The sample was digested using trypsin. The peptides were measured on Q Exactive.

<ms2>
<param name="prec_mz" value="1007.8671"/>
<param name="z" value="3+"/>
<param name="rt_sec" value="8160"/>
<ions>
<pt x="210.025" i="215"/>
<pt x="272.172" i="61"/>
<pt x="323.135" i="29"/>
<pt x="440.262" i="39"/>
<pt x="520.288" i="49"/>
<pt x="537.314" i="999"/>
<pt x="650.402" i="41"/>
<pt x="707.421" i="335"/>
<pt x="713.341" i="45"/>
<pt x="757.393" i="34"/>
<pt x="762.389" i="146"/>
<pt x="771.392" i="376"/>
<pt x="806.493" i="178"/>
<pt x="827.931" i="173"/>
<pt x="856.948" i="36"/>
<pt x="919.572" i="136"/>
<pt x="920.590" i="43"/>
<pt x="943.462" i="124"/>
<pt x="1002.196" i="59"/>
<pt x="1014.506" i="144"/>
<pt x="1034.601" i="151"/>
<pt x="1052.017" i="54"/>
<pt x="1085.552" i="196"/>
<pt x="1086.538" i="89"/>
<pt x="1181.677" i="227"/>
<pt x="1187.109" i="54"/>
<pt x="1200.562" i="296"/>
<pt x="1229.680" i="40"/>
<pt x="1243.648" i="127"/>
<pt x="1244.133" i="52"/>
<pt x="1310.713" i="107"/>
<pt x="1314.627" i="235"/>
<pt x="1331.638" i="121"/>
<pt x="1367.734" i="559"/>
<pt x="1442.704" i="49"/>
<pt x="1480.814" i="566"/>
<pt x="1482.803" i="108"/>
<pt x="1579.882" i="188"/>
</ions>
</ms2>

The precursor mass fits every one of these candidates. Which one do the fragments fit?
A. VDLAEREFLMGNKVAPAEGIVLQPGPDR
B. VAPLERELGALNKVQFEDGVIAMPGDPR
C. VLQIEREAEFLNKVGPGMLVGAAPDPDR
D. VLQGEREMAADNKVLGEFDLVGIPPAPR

D = VLQGEREMAADNKVLGEFDLVGIPPAPR. Matched ions (b and y): 1 for A, 1 for B, 0 for C and 22 for D.

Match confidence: very high
Fragment matches: 272.172: y2+, 440.262: y4+, 520.288: y5-NH3+, 537.314: y5+, 650.402: y6+, 707.421: y7+, 713.341: b13-NH3++, 762.389: b14-H2O++, 771.392: b14++, 806.493: y8+, 827.931: b15++, 919.572: y9+, 943.462: b8+, 1002.196: p-NH3+++, 1014.506: b9+, 1034.601: y10+, 1052.017: b19++, 1085.552: b10+, 1181.677: y11+, 1200.562: b11+, 1310.713: y12+, 1314.627: b12+, 1367.734: y13+, 1442.704: b13+, 1480.814: y14+, 1579.882: y15+